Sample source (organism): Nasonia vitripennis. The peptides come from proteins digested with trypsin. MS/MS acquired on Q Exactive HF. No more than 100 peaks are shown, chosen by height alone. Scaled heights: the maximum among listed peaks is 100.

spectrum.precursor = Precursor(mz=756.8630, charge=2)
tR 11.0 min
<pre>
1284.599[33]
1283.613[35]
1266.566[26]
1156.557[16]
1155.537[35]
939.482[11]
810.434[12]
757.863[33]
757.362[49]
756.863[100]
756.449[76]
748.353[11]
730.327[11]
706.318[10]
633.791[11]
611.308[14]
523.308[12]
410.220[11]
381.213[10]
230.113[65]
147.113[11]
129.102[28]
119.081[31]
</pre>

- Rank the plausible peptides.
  {"TQQSEEAKTEYAK": 0.99}

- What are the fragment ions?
  129.10 -> y1-H2O | 147.11 -> y1 | 230.11 -> b2 | 381.21 -> y3 | 611.31 -> y5 | 633.79 -> y11-NH3(2+) | 748.35 -> precursor-NH3(2+) | 756.86 -> precursor(2+) | 757.36 -> precursor(2+) iso1 | 757.86 -> precursor(2+) iso2 | 810.43 -> y7 | 939.48 -> y8 | 1283.61 -> y11

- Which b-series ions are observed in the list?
  b2.

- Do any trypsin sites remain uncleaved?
  Missed sites: 1, after K8.